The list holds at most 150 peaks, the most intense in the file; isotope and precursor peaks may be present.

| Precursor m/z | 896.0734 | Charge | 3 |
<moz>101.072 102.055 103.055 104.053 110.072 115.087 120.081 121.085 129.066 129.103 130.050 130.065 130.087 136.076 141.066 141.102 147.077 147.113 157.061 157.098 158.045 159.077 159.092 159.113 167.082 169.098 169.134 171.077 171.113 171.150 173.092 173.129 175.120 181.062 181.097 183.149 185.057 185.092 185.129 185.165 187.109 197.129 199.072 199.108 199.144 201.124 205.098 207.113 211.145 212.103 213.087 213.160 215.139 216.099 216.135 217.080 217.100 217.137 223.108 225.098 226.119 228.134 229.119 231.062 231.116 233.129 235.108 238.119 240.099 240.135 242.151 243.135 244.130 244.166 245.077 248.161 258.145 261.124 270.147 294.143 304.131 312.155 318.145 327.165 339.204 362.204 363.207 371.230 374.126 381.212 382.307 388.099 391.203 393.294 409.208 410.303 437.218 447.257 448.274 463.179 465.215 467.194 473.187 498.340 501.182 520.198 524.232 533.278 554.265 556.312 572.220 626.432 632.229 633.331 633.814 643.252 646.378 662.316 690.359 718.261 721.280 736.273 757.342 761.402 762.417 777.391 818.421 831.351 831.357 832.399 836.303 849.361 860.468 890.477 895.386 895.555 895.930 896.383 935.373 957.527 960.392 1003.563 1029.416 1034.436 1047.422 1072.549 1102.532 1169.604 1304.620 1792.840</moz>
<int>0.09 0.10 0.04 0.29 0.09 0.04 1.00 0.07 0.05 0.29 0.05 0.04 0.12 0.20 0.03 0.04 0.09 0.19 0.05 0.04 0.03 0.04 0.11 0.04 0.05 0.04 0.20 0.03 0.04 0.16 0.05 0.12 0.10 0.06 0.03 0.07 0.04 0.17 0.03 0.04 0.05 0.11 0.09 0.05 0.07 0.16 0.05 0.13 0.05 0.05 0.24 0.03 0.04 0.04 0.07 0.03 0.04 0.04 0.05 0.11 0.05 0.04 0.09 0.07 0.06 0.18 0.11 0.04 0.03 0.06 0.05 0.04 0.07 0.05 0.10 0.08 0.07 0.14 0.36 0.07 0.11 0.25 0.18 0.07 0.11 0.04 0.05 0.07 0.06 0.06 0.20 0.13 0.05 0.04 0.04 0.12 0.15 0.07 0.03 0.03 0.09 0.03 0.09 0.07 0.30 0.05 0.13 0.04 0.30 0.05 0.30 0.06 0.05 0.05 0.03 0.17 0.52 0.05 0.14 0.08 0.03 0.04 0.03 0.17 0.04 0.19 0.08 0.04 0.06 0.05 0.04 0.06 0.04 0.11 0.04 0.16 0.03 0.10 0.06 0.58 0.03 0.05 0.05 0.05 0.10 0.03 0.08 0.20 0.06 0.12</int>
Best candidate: QFDEESLESFSSMPDPVDPTTVTK
Assignment confidence: 0.90
Modifications: none | Error: -0.7 ppm | Explained intensity: 32% | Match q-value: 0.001 | Measured neutral mass: 2685.198 Da | Order taken from the database: Q1-E4, E5-S6, E8-M13, P19-T20, T21-V22
Peak labels:
101.072	a1
102.055	Imm-E
104.053	Imm-M
120.081	Imm-F
121.085	Imm-F isotope
129.103	y1-H2O
130.087	y1-NH3
147.113	y1
248.161	y2
312.155	DPV internal
381.212	y7(2+)
409.208	PDPV internal
448.274	y4
520.198	b4
524.232	PDPVD internal
632.229	b5-NH3
646.378	y6
718.261	b6-H2O
736.273	b6
761.402	y7
831.357	b7-H2O
849.361	b7
860.468	y8
957.527	y9
960.392	b8-H2O
1047.422	b9-H2O
1072.549	y10
1169.604	y11

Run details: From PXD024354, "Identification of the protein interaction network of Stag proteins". Species sampled: Homo sapiens. The study maps chromatin-bound STAG1 (SA1) interaction partners in HCT116 cells with and without acute auxin-induced RAD21 (cohesin) degradation. SA1 immunoprecipitations from untreated, auxin-treated, control siRNA and SA1 siRNA cells, plus IgG mock pulldowns, were compared by label-free quantification in three biological replicates. Proteolytic enzyme: trypsin. For these measurements the instrument was Q Exactive. The peak lists were processed by MaxQuant, which moves fragments of known charge to their 1+ m/z.